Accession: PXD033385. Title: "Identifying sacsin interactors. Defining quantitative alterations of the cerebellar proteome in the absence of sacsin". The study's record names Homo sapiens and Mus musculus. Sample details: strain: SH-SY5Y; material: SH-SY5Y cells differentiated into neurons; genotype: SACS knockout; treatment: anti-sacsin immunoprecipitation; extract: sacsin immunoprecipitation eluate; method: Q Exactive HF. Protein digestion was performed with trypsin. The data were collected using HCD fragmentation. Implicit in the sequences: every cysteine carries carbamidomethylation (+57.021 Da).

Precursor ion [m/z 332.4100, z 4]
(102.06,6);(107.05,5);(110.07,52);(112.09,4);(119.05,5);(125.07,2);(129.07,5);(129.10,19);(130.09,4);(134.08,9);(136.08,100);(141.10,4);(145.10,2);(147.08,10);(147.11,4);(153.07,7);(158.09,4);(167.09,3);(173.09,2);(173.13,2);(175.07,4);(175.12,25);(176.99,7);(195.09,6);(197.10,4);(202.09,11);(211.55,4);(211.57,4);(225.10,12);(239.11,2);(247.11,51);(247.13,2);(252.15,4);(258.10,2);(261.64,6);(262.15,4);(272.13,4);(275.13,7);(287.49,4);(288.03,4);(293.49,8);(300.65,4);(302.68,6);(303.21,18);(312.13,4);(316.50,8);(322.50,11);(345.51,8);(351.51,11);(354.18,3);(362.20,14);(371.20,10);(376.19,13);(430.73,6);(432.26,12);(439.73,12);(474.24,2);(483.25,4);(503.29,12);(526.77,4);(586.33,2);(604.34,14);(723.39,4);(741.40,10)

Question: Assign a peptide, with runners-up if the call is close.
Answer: [-17.0265]-QYSSHHTAEKR - 99%

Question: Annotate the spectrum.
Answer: 102.06 (imm. E), 110.07 (imm. H), 112.09 (imm. R-17), 136.08 (imm. Y), 145.10 (internal TA-28), 147.08 (internal SS-28), 158.09 (y1-17), 173.09 (internal TA), 175.07 (internal SS), 175.12 (y1), 197.10 (internal SH-28), 225.10 (internal SH), 239.11 (internal HT), 247.11 (a2), 247.13 (internal HH-28), 252.15 (y4(2+)), 275.13 (internal HH), 293.49 (y7(3+)), 302.68 (y5(2+)), 303.21 (y2), 312.13 (internal SSH), 322.50 (y8(3+)), 351.51 (y9(3+)), 362.20 (y6-18(2+)), 371.20 (y6(2+)), 430.73 (y7-18(2+)), 432.26 (y3), 439.73 (y7(2+)), 474.24 (y8-18(2+)), 483.25 (y8(2+)), 503.29 (y4), 526.77 (y9(2+)), 586.33 (y5-18), 604.34 (y5), 723.39 (y6-18), 741.40 (y6)

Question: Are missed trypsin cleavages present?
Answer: 1, C-terminal to K10.